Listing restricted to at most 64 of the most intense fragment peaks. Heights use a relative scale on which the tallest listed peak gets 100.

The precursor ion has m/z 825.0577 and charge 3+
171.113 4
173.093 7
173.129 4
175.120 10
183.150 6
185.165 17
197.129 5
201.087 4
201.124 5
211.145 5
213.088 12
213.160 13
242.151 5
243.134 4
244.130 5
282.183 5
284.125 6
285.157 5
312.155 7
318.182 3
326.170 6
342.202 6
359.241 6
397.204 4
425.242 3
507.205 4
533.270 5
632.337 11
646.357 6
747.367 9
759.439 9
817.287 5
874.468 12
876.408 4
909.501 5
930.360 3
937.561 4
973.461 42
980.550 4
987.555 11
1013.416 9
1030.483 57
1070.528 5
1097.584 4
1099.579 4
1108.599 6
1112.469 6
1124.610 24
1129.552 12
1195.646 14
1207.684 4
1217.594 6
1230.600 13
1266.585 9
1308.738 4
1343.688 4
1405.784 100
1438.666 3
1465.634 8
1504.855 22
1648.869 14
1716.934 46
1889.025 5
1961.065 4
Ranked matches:
1) EAADDDAEITVLTVGPEDASDALR (prob. 99%)
PTMs: none
Molecular formula: C102H165N27O44
Monoisotopic mass: 2472.1504 Da
Bond coverage: 12 of 23
Protein: Electron transfer flavoprotein subunit beta (etfB, A0ABY3ZAW8)
Neutral mass: 2472.151 Da
Residues whose order the peaks leave open: E1-A2, A3-E8, I9-V11, A19-D21, A22-L23
Assigned peaks:
- y1, 175.120
- y3, 359.241
- y6, 632.337
- y7, 747.367
- y8, 876.408
- y9, 973.461
- y10, 1030.483
- y11, 1129.552
- y12, 1230.600
- y13, 1343.688
- b2, 201.087
- b8, 817.287
- b10-18, 1013.416
- b11-18, 1112.469
- a2, 173.093
- a3, 244.130
- internal-GPE, 284.125

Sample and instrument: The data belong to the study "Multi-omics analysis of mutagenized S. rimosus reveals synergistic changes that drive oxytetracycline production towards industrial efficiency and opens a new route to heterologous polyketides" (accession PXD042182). Organism of origin: Streptomyces rimosus subsp. rimosus. Sample details: material: cells. Proteins were cut into peptides with trypsin. Analysis was carried out on Q Exactive HF. Processing: isotope clusters collapsed and converted to charge 1; other peaks left as measured.